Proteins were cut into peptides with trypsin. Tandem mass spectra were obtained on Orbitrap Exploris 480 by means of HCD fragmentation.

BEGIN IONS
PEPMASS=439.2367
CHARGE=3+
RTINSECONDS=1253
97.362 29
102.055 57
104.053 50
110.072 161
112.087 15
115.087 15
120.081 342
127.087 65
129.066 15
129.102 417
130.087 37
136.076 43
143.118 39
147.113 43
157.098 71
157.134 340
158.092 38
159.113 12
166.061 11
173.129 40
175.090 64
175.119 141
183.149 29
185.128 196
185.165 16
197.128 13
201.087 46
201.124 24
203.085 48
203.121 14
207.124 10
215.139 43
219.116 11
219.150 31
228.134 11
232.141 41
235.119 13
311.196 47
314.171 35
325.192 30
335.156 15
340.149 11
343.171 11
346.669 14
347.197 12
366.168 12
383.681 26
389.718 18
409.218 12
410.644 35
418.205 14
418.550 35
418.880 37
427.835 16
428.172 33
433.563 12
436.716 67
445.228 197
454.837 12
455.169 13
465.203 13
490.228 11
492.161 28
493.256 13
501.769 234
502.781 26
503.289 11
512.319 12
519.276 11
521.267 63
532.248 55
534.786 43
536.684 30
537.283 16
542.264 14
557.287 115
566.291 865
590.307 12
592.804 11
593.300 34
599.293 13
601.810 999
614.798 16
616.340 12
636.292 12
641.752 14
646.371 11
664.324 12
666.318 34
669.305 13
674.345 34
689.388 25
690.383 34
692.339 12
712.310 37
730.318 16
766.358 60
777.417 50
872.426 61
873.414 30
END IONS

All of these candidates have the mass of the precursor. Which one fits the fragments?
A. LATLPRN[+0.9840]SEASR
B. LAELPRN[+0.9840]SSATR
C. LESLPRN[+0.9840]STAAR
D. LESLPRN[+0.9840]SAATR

Candidate B.

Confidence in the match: 99%
Peak labels:
102.055	imm E
112.087	imm R-NH3
157.134	a2
158.092	y1-NH3
175.119	y1
185.128	b2
201.087	internal AE
314.171	b3
433.563	precursor-NH3(3+)
436.716	y8-NH3(2+)
445.228	y8(2+)
493.256	y9-NH3(2+)
501.769	y9(2+)
521.267	y5
557.287	y10-H2O(2+)
566.291	y10(2+)
592.804	y11-H2O(2+)
593.300	y11-NH3(2+)
601.810	y11(2+)
636.292	y6
777.417	b7-H2O
872.426	y8-NH3